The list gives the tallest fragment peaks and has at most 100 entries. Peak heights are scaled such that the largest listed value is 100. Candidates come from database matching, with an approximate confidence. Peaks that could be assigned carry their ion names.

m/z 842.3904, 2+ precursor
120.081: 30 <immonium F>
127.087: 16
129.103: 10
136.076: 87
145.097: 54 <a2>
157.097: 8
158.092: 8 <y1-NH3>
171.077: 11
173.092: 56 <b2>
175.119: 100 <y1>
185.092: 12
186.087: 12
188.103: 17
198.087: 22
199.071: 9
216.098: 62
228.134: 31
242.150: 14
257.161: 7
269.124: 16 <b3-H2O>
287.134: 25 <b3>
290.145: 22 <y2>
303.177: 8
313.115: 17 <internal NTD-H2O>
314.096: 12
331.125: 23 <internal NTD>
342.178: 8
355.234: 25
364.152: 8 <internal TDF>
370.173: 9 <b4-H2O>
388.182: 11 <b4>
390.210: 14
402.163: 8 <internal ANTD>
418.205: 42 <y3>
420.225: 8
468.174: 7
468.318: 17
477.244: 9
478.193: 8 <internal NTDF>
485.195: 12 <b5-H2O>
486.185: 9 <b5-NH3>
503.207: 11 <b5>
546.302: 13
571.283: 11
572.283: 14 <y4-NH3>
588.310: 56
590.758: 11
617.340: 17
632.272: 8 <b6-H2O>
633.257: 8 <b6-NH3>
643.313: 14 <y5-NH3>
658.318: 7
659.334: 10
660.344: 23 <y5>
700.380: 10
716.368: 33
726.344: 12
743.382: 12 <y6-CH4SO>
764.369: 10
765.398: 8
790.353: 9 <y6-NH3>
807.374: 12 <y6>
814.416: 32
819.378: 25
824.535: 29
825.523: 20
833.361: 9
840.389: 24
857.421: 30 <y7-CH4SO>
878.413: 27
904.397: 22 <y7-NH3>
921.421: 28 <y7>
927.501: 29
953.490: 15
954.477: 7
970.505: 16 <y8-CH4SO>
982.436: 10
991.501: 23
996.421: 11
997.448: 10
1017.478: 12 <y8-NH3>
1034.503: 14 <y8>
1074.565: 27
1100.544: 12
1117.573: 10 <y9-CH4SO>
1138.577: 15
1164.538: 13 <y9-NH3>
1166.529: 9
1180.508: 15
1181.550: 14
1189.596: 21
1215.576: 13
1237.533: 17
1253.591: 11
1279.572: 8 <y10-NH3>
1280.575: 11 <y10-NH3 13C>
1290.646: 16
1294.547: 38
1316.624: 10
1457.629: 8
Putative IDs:
#1 TANTDFLNM(ox)AK(carb)QDR, probability 0.65
Neutral mass: 1682.766 Da

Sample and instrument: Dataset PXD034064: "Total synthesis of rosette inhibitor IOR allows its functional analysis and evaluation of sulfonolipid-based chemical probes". Proteins were digested with trypsin.